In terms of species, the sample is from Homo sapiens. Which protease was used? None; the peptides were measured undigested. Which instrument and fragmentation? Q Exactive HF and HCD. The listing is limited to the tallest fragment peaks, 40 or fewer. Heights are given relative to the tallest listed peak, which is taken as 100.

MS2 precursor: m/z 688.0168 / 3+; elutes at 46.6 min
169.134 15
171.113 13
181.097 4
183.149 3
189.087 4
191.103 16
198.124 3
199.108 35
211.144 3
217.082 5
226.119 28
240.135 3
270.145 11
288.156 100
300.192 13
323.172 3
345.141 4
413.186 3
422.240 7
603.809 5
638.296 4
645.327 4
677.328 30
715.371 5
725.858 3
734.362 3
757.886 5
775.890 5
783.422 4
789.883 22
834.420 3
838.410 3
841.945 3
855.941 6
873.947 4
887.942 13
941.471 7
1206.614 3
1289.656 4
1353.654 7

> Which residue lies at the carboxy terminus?
A, alanine.

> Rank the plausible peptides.
SEQKGGKPEPPAM(+15.99)PQPVPTA (prob. 0.99)

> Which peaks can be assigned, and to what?
171.113: int PT-CO
181.097: int PT-H2O
189.087: a_2
191.103: y_2
198.124: int PQ-CO
199.108: int PT
217.082: b_2
226.119: int PQ
270.145: y_3-H2O
288.156: y_3
323.172: int PQP
345.141: b_3
413.186: int PPAM(+15.99)
422.240: int PQPV
603.809: b_12²⁺
638.296: int PPAM(+15.99)PQ
677.328: b_13²⁺
715.371: b_7
725.858: b_14²⁺
757.886: y_15-H2O²⁺
789.883: b_15²⁺
838.410: b_16²⁺
887.942: b_17²⁺
941.471: b_9
1206.614: b_12
1289.656: b_13-CH4SO
1353.654: b_13

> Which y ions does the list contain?
y2 and y3.